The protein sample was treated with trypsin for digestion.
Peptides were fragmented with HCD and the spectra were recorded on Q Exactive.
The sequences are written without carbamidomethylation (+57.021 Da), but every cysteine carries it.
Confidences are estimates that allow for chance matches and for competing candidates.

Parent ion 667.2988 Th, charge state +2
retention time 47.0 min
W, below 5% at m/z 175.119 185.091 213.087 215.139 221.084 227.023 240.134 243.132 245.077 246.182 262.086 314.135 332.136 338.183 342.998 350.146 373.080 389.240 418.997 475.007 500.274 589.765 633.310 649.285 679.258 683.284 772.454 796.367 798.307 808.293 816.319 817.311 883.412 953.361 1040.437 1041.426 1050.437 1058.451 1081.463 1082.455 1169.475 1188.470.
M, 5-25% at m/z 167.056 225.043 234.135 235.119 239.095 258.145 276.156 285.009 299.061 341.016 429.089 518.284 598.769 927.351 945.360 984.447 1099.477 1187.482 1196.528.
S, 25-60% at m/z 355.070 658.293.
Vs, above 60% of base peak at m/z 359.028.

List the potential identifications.
HPDTSYDELEK
Certainty: 99%

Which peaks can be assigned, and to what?
276.156 y2+, 389.240 y3+, 518.284 y4+, 633.310 y5+, 796.367 y6+, 883.412 y7+, 984.447 y8+, 1099.477 y9+, 1196.528 y10+, 598.769 y10++, 235.119 b2+, 350.146 b3+, 816.319 b7+, 945.360 b8+, 1058.451 b9+, 1187.482 b10+, 258.145 y2-H2O+, 500.274 y4-H2O+, 1081.463 y9-H2O+, 1082.455 y9-NH3+, 589.765 y10-H2O++, 332.136 b3-H2O+, 683.284 b6-H2O+, 798.307 b7-H2O+, 927.351 b8-H2O+, 1040.437 b9-H2O+, 1169.475 b10-H2O+, 658.293 precursor-H2O++, 185.091 internal PD-CO, 213.087 internal PD, 215.139 internal EL-CO, 243.132 internal EL, 245.077 internal DE, 314.135 internal PDT, 679.258 internal PDTSYD

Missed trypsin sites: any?
No.

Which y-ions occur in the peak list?
y2, y3, y4, y5, y6, y7, y8, y9 and y10.

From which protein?
Serine--tRNA ligase (serS, O66647), residues 291 to 301.

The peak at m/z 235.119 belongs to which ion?
m/z 235.119: b2+, the first 2 residues (HP), charge 1+.